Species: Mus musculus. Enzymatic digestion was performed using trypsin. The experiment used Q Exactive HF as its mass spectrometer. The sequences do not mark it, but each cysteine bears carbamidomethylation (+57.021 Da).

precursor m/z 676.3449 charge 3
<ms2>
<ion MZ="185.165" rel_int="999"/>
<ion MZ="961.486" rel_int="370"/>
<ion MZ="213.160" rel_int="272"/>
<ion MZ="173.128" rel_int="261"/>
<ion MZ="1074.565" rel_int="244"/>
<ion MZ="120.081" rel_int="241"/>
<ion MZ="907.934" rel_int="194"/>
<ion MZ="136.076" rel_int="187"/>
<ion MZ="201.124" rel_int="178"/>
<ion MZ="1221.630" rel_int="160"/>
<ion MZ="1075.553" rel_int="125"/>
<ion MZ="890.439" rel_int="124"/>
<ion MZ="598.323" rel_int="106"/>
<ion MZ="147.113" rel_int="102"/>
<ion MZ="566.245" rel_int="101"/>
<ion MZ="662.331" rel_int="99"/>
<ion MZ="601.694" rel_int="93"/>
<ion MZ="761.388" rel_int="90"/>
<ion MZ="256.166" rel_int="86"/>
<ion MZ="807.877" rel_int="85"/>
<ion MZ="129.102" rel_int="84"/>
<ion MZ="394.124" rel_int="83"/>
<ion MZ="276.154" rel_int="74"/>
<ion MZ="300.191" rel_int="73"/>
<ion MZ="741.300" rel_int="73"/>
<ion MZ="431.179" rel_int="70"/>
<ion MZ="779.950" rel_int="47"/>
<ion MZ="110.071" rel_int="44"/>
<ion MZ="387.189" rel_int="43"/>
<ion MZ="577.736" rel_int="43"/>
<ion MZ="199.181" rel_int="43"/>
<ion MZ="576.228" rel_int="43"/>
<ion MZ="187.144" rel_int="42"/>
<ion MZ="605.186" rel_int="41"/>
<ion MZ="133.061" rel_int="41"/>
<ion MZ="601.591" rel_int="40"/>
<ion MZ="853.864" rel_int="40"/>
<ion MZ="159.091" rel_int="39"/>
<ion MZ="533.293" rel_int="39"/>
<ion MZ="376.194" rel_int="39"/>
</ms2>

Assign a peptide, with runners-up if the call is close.
VLSLDDYFIAEVEKEEK [99%]

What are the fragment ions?
- Imm-F, 120.081
- y1-H2O, 129.102
- Imm-Y, 136.076
- y1, 147.113
- int(LS-CO), 173.128
- a2, 185.165
- int(LS), 201.124
- b2, 213.160
- y2, 276.154
- b3, 300.191
- y3-H2O, 387.189
- int(DDY), 394.124
- int(SLDD), 431.179
- y4, 533.293
- y5, 662.331
- y13²⁺, 807.877
- y7, 890.439
- y15²⁺, 907.934
- y8, 961.486
- y9, 1074.565
- y10, 1221.630

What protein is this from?
YLP motif-containing protein 1 (Ylpm1, Q9R0I7), residues 1108 to 1124.

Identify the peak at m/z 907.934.
It is y15²⁺ at m/z 907.934: the last 15 residues (SLDDYFIAEVEKEEK), charge 2+.

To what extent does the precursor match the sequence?
The computed m/z is 676.3455; the error is therefore -0.9 ppm.